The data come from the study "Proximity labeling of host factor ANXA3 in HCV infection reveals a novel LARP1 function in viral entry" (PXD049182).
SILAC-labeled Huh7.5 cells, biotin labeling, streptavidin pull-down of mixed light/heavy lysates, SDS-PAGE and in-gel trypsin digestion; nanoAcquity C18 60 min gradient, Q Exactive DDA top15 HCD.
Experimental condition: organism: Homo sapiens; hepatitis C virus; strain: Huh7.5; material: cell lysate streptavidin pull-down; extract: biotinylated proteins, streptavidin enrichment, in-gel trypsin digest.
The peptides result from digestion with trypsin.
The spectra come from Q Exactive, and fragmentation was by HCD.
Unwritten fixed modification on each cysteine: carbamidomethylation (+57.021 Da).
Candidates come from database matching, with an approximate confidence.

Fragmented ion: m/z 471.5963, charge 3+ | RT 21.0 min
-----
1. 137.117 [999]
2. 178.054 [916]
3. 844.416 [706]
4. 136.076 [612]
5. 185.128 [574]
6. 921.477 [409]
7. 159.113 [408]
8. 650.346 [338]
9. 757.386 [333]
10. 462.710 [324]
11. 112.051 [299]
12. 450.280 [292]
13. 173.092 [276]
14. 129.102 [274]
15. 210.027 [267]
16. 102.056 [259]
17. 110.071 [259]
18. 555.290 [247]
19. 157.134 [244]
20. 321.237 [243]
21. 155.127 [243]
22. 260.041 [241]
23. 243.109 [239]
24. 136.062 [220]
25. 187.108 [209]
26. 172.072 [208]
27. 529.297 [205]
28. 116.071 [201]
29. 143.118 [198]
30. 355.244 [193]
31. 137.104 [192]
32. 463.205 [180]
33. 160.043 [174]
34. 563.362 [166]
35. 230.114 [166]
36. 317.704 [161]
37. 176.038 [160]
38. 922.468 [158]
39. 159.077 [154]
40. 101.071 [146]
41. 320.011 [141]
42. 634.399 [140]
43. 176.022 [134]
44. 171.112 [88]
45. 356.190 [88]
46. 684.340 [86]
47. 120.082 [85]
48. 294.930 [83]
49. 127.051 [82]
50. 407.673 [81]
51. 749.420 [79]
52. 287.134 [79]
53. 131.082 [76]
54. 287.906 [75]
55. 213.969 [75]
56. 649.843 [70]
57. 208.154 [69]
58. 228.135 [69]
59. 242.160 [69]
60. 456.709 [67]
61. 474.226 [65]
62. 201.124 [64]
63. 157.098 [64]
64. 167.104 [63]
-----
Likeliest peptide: IGNAK(+8.01)GDDALEK(+8.01)R(+10.01) [99%]
PTMs: a heavy SILAC label on K5, a heavy SILAC label on K12 and a heavy SILAC label on R13
Mass error: +2.9 ppm
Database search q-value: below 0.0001
Observed mass: 1411.767 Da
Explained peaks: 185.128 y1 | 321.237 y2 | 450.280 y3 | 563.362 y4 | 634.399 y5 | 317.704 y5^2 | 749.420 y6 | 921.477 y8 | 529.297 y9^2 | 650.346 y12^2 | 171.112 b2 | 356.190 b4 | 143.118 a2 | 243.109 int(GNA) | 102.056 Imm-E